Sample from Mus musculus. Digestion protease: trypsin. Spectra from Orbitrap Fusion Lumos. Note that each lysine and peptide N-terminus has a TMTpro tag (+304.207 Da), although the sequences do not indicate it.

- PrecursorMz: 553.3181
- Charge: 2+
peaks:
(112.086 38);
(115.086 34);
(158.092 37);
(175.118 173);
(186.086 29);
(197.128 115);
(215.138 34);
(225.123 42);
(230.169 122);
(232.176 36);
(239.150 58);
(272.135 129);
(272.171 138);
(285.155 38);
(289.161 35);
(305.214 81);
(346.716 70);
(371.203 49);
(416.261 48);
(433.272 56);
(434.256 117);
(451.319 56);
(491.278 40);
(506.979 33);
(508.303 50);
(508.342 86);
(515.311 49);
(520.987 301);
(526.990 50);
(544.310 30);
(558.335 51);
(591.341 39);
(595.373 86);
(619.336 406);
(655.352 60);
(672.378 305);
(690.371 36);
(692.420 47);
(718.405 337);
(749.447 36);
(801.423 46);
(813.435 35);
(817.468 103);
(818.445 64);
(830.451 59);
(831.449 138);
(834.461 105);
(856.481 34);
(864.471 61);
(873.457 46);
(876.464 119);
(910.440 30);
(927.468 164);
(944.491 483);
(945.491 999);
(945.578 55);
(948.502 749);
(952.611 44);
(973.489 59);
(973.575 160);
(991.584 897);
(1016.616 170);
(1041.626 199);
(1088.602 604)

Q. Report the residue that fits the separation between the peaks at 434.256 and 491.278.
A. Gap of 57.022 observed, consistent with residue mass 57.021 for glycine (G).

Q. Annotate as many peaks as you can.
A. 289.161 = y2 +RN, 672.378 = y6, 434.256 = b1 +E, 491.278 = b2 +G, 619.336 = b3 +Q, 718.405 = b4 +V, 817.468 = b5 +V, 973.575 = b6 +R, 272.135 = y2-NH3, 371.203 = y3-NH3, 655.352 = y6-NH3, 591.341 = a3, 945.578 = a6, 544.310 = parent-H2O 2+, 285.155 = internal GQV, 112.086 = imm. R-NH3, 305.214 = cleaved tag

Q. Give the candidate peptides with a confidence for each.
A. EGQVVRN (95%)

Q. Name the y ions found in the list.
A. y2 and y6.